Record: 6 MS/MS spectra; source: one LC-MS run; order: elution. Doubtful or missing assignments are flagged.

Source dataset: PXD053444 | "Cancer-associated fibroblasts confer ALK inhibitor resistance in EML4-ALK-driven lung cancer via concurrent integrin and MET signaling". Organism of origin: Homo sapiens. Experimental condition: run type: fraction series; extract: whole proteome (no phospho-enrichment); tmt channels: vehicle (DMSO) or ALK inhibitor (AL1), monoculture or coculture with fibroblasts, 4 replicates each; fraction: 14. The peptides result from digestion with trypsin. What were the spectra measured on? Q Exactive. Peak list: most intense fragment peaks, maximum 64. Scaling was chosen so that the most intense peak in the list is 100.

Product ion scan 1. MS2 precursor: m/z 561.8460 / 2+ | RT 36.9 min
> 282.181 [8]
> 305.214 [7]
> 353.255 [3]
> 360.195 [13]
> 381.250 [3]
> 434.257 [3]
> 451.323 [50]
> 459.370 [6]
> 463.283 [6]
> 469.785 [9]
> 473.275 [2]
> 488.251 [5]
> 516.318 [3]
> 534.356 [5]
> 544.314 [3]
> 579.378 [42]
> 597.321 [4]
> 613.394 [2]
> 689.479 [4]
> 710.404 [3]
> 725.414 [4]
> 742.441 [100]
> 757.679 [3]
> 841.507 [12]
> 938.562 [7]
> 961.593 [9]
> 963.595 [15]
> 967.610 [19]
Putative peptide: LAPVYQK(tmtpro)
ID confidence: very strong, 98%
PTMs: a TMTpro tag on K7 | Taxon: Homo sapiens | Neutral mass: 1121.677 Da
Fragment matches:
> 282.181 [8] [b_3]
> 305.214 [7] [whole tag]
> 353.255 [3] [a_4]
> 360.195 [13] [unknown]
> 381.250 [3] [b_4]
> 434.257 [3] [unknown]
> 451.323 [50] [y_1]
> 459.370 [6] [unknown]
> 463.283 [6] [unknown]
> 469.785 [9] [y_5++]
> 473.275 [2] [unknown]
> 488.251 [5] [internal PVYQ]
> 516.318 [3] [a_5]
> 534.356 [5] [unknown]
> 544.314 [3] [b_5]
> 579.378 [42] [y_2]
> 597.321 [4] [unknown]
> 613.394 [2] [unknown]
> 689.479 [4] [unknown]
> 710.404 [3] [unknown]
> 725.414 [4] [y_3-NH3]
> 742.441 [100] [y_3]
> 757.679 [3] [unknown]
> 841.507 [12] [y_4]
> 938.562 [7] [y_5]
> 961.593 [9] [unknown]
> 963.595 [15] [unknown]
> 967.610 [19] [unknown]

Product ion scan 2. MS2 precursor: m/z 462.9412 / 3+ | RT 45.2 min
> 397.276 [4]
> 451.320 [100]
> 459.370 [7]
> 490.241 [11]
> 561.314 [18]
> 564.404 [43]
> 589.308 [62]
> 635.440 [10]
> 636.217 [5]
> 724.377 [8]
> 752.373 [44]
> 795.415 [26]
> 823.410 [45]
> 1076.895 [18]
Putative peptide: RDAFVYAIK(tmtpro)
ID confidence: very strong, 99%
PTMs: a TMTpro tag on K9 | Taxon: Homo sapiens | Neutral mass: 1385.802 Da
Fragment matches:
> 397.276 [4] [unknown]
> 451.320 [100] [y_1]
> 459.370 [7] [unknown]
> 490.241 [11] [b_4]
> 561.314 [18] [a_5]
> 564.404 [43] [y_2]
> 589.308 [62] [b_5]
> 635.440 [10] [y_3]
> 636.217 [5] [unknown]
> 724.377 [8] [a_6]
> 752.373 [44] [b_6]
> 795.415 [26] [a_7]
> 823.410 [45] [b_7]
> 1076.895 [18] [unknown]

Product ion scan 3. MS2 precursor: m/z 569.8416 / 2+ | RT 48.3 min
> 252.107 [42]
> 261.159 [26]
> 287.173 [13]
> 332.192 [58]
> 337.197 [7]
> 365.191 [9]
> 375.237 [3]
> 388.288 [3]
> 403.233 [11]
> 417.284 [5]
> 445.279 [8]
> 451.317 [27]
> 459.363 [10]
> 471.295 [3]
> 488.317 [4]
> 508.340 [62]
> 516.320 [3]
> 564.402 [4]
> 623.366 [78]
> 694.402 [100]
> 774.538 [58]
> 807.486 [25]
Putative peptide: AIFLADGK(tmtpro)
ID confidence: very strong, 99%
PTMs: a TMTpro tag on K8 | Taxon: Homo sapiens | Neutral mass: 1137.669 Da
Fragment matches:
> 252.107 [42] [unknown]
> 261.159 [26] [internal IF]
> 287.173 [13] [unknown]
> 332.192 [58] [b_3]
> 337.197 [7] [unknown]
> 365.191 [9] [unknown]
> 375.237 [3] [unknown]
> 388.288 [3] [unknown]
> 403.233 [11] [unknown]
> 417.284 [5] [a_4]
> 445.279 [8] [b_4]
> 451.317 [27] [y_1]
> 459.363 [10] [unknown]
> 471.295 [3] [unknown]
> 488.317 [4] [unknown]
> 508.340 [62] [y_2]
> 516.320 [3] [b_5]
> 564.402 [4] [unknown]
> 623.366 [78] [y_3]
> 694.402 [100] [y_4]
> 774.538 [58] [unknown]
> 807.486 [25] [y_5]

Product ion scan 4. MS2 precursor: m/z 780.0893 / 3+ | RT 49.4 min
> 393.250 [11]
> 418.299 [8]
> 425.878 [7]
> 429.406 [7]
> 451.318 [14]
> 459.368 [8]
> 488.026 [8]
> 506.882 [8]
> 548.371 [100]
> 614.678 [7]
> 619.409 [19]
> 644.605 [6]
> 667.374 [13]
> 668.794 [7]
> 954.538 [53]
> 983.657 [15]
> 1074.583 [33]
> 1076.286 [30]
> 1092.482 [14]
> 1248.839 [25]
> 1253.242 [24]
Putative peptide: (tmtpro)-LAREGENPPDGFMAPK(tmtpro) as its M+1 isotope
ID confidence: strong, 90%
PTMs: a TMTpro tag on the N-terminus and a TMTpro tag on K16 | Taxon: Homo sapiens | Neutral mass: 2337.246 Da (M+1 peak)
Fragment matches:
> 393.250 [11] [unknown]
> 418.299 [8] [b_1]
> 425.878 [7] [unknown]
> 429.406 [7] [unknown]
> 451.318 [14] [y_1]
> 459.368 [8] [unknown]
> 488.026 [8] [unknown]
> 506.882 [8] [unknown]
> 548.371 [100] [y_2]
> 614.678 [7] [unknown]
> 619.409 [19] [y_3]
> 644.605 [6] [unknown]
> 667.374 [13] [unknown]
> 668.794 [7] [unknown]
> 954.538 [53] [y_6]
> 983.657 [15] [unknown]
> 1074.583 [33] [b_7]
> 1076.286 [30] [unknown]
> 1092.482 [14] [unknown]
> 1248.839 [25] [unknown]
> 1253.242 [24] [unknown]

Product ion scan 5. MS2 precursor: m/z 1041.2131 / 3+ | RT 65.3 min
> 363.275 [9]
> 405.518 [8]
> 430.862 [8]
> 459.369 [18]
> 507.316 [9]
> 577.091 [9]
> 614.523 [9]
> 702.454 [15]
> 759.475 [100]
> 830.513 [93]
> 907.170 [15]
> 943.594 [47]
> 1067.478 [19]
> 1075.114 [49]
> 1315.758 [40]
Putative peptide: (tmtpro)-NEQMMEQK(tmtpro)ERSYQ(deam)EHLK(tmtpro)
ID confidence: very weak, 25%
Not ruled out: (tmtpro)-NEQMMEQ(deam)K(tmtpro)ERSYQEHLK(tmtpro), very weak, 15%; (tmtpro)-NEQMMEQK(tmtpro)ERSYQEHLK(tmtpro) as its M+1 isotope, very weak, 10%
Either deamidation, or the instrument picked a heavier isotope.
Neutral mass: 3120.617 Da
Fragment matches (best match):
> 363.275 [9] [unknown]
> 405.518 [8] [unknown]
> 430.862 [8] [unknown]
> 459.369 [18] [unknown]
> 507.316 [9] [unknown]
> 577.091 [9] [unknown]
> 614.523 [9] [unknown]
> 702.454 [15] [unknown]
> 759.475 [100] [unknown]
> 830.513 [93] [y_4]
> 907.170 [15] [unknown]
> 943.594 [47] [unknown]
> 1067.478 [19] [b_6]
> 1075.114 [49] [unknown]
> 1315.758 [40] [unknown]

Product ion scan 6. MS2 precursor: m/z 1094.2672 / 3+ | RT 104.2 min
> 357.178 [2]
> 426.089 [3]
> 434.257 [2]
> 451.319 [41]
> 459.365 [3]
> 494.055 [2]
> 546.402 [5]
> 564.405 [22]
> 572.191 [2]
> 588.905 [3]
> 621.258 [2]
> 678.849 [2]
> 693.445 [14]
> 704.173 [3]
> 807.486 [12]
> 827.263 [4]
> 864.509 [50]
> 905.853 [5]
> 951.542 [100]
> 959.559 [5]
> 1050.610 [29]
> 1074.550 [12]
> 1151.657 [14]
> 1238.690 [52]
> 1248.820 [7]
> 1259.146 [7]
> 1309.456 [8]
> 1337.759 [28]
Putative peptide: (tmtpro)-EEMRELAALFYSVVVSTVSGNELK(tmtpro) as its M+1 isotope
ID confidence: strong, 90%
PTMs: a TMTpro tag on the N-terminus and a TMTpro tag on K24 | Taxon: Homo sapiens | Neutral mass: 3279.780 Da (M+1 peak)
Fragment matches:
> 357.178 [2] [internal NEL]
> 426.089 [3] [unknown]
> 434.257 [2] [b_1]
> 451.319 [41] [y_1]
> 459.365 [3] [unknown]
> 494.055 [2] [unknown]
> 546.402 [5] [unknown]
> 564.405 [22] [y_2]
> 572.191 [2] [unknown]
> 588.905 [3] [unknown]
> 621.258 [2] [unknown]
> 678.849 [2] [unknown]
> 693.445 [14] [y_3]
> 704.173 [3] [unknown]
> 807.486 [12] [y_4]
> 827.263 [4] [unknown]
> 864.509 [50] [y_5]
> 905.853 [5] [unknown]
> 951.542 [100] [y_6]
> 959.559 [5] [unknown]
> 1050.610 [29] [y_7]
> 1074.550 [12] [b_6-H2O]
> 1151.657 [14] [y_8]
> 1238.690 [52] [y_9]
> 1248.820 [7] [unknown]
> 1259.146 [7] [unknown]
> 1309.456 [8] [unknown]
> 1337.759 [28] [y_10]